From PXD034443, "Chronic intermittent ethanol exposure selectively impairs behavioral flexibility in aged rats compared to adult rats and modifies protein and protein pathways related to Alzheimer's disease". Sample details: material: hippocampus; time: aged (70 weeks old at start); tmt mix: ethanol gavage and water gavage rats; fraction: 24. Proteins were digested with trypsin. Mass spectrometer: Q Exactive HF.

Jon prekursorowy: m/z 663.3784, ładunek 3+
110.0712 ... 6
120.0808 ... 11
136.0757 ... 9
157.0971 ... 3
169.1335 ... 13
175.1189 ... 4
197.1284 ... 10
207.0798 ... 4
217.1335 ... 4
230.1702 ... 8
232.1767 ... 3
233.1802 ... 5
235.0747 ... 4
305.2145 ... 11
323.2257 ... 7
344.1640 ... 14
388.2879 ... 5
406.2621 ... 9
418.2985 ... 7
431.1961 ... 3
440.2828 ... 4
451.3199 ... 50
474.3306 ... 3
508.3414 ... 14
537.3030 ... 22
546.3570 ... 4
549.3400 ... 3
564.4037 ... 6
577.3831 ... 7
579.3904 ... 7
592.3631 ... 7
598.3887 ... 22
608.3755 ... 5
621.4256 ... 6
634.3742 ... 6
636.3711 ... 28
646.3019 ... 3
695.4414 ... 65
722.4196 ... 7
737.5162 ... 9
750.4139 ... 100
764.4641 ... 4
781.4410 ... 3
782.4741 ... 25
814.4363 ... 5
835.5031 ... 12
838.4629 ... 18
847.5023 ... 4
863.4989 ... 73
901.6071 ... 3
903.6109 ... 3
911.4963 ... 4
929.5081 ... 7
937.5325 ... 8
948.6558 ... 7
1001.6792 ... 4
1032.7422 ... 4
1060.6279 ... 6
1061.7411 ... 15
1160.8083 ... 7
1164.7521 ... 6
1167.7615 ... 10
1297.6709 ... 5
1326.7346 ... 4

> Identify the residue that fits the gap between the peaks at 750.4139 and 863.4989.
The gap is 113.0850, which matches leucine or isoleucine (L/I), residue mass 113.0841.

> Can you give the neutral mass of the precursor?
1987.113 Da, obtained as 3 × (m/z − 1.00728).

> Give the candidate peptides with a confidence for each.
[TMTpro]-TMVNLPVM[Oxidation]SPFK[TMTpro], confident

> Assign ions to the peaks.
120.08 [F immonium] | 169.13 [int(PV-CO)] | 197.13 [int(PV)] | 207.08 [int(M[Oxidation]S-CO)] | 235.07 [int(M[Oxidation]S)] | 305.21 [intact tag] | 344.16 [int(PVM[Oxidation])] | 406.26 [b1] | 431.20 [int(PVM[Oxidation]S)] | 451.32 [y1] | 537.30 [b2] | 598.39 [y2] | 608.38 [a3] | 636.37 [b3] | 695.44 [y3] | 722.42 [a4] | 750.41 [b4] | 764.46 [y4-H2O] | 782.47 [y4] | 835.50 [a5] | 863.50 [b5] | 911.50 [y5-H2O] | 929.51 [y5] | 1326.73 [b10-CH4SO]

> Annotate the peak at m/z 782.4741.
Peak at m/z 782.4741, assigned y4: the last 4 residues (SPFK), charge 1+.

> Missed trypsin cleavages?
No site was missed.